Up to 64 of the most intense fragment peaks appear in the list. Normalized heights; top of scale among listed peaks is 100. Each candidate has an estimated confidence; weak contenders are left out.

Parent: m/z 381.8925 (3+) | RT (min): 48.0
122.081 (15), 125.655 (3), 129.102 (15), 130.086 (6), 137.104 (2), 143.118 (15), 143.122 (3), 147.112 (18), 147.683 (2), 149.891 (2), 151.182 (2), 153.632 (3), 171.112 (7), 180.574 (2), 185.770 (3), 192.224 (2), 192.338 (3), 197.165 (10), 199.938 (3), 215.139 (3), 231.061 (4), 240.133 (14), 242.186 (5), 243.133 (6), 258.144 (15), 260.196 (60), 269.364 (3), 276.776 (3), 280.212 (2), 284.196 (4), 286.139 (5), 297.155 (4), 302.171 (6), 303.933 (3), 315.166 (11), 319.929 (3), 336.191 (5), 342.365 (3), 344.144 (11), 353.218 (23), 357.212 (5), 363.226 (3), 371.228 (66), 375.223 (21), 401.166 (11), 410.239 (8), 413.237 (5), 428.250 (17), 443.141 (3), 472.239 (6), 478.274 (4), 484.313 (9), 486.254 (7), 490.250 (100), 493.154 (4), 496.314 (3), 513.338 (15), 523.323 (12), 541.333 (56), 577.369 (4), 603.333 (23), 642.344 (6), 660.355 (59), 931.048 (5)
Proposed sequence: KELLGLDDLK, probability 99%
Modifications: none
Theoretical neutral mass: 1142.6547 Da
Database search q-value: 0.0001
Protein's organism: Staphylococcus aureus
Observed mass: 1142.656 Da
Assignments:
147.112	y1
260.196	y2
375.223	y3
490.250	y4
603.333	y5
302.171	y5^2
660.355	y6
258.144	b2
371.228	b3
484.313	b4
541.333	b5
129.102	y1-H2O
130.086	y1-NH3
242.186	y2-H2O
357.212	y3-H2O
472.239	y4-H2O
642.344	y6-H2O
240.133	b2-H2O
353.218	b3-H2O
523.323	b5-H2O
513.338	a5
143.118	internal-LG-CO
171.112	internal-LG
215.139	internal-EL-CO
231.061	internal-DD
243.133	internal-EL
284.196	internal-LLG
286.139	internal-GLD
344.144	internal-LDD
401.166	internal-GLDD
413.237	internal-ELLG

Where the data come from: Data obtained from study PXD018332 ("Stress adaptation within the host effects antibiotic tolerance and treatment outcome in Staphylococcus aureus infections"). The sample is from Staphylococcus aureus. Experimental condition: extract: insoluble protein fraction, trypsin digest. Proteins were digested with trypsin. Note that the instrument was Q Exactive.